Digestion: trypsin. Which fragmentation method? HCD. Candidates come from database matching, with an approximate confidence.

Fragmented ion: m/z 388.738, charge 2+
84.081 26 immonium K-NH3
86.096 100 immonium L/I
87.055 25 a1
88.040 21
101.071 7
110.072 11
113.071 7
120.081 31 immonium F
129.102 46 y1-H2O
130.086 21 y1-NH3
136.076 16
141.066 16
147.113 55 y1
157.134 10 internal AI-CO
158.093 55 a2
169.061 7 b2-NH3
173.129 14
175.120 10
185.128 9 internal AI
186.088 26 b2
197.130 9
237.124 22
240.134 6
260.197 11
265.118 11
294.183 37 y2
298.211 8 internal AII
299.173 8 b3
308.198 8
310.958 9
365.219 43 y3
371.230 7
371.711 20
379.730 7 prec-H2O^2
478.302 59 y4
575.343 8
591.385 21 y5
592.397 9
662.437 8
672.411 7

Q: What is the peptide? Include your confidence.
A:
1) NAIIAFK (99%)